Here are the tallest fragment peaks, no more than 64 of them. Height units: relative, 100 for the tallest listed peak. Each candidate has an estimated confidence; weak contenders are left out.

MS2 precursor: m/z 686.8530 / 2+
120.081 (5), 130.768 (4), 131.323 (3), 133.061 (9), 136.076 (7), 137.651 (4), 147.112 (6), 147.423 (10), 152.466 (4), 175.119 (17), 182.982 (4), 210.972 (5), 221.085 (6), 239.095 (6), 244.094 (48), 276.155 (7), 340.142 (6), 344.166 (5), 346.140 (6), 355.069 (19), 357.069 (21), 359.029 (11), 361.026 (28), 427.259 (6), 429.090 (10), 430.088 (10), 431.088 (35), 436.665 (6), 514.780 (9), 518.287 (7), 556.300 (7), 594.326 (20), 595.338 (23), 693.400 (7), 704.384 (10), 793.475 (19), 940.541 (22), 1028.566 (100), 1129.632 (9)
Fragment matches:
y1 +K	147.112
y2 +E	276.155
y4 +IE	518.287
y6 +SV	704.384
y9 +PNL	1028.566
y9^2	514.780
y10 +T	1129.632
b2 +DQ	244.094
y10-H2O^2	556.300
Possible sequences:
- DQTPNLSVIEEK (confidence 99%)
Monoisotopic mass: 1371.6882 Da | Mass error: +2.4 ppm | Source protein: Probable splicing factor, arginine/serine-rich 7 (LOC113503821, A0A7E5WLV7) | Taxon: Trichoplusia ni

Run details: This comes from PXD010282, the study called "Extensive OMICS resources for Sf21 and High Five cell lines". The study covers Spodoptera frugiperda and Trichoplusia ni. Conditions of this sample: strain: High Five; material: cells; extract: tryptic peptides, high pH reversed-phase prefractionated; method: MaxQuant Andromeda peak list, HCD FTMS. Protease for the digest: trypsin. Fragment peaks have been charge-reduced to 1+ wherever their charge could be determined.